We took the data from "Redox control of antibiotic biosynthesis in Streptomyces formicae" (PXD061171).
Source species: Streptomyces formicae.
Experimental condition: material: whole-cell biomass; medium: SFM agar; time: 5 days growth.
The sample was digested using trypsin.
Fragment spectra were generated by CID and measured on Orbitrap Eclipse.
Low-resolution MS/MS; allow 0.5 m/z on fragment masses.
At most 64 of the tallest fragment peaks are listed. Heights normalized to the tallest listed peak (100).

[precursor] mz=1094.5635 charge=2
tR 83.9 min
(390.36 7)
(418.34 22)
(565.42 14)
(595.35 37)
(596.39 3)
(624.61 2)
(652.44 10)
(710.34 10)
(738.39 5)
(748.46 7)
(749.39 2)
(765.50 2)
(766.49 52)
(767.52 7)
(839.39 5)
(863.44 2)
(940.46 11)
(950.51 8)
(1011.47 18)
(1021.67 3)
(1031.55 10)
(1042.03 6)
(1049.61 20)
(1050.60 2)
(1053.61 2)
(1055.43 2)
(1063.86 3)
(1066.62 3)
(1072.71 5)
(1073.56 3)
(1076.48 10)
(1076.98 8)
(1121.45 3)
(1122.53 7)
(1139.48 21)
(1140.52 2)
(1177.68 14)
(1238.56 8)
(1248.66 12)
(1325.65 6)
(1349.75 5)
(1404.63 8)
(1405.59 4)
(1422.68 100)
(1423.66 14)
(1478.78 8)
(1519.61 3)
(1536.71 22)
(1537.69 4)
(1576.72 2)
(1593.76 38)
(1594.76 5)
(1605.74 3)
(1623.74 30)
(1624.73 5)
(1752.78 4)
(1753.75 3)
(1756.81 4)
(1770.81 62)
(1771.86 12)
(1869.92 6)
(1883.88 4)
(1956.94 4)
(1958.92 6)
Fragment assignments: {"1422.68": "y13", "1770.81": "y16", "766.49": "b4", "1593.76": "b12", "595.35": "y5", "1623.74": "y15", "1536.71": "y14", "418.34": "b1", "1139.48": "y10", "1049.61": "b7", "1011.47": "y9", "1177.68": "b8", "565.42": "b2", "1423.66": "y13+i", "1771.86": "y16+i", "1248.66": "b9", "940.46": "y8", "1031.55": "b7-H2O", "652.44": "b3", "710.34": "y6", "1238.56": "y11", "1478.78": "b11", "1404.63": "y13-H2O", "950.51": "b6", "390.36": "a1", "767.52": "b4+i", "748.46": "b4-H2O", "1122.53": "y10-NH3", "1869.92": "b14", "1325.65": "y12", "738.39": "a4", "1624.73": "y15+i", "1594.76": "b12+i", "839.39": "y7", "1349.75": "b10", "1956.94": "b15", "1537.69": "y14+i", "1756.81": "b13", "1752.78": "y16-H2O", "1519.61": "y14-NH3", "1021.67": "a7", "1121.45": "y10-H2O", "596.39": "y5+i", "1605.74": "y15-H2O", "1140.52": "y10+i", "1050.60": "b7+i", "863.44": "b5", "1576.72": "b12-NH3"}
Potential peptides: {"(tmtpro)-IFSNPSVQATEDYISGR": "confident, 99%"}
Elemental formula: C90[13C]7H151N23[15N]2O32 | Precursor error: -0.4 ppm | Matched intensity: 91% | Bonds covered: 15 of 16 | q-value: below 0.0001 | Order not shown by the fragments: G16-R17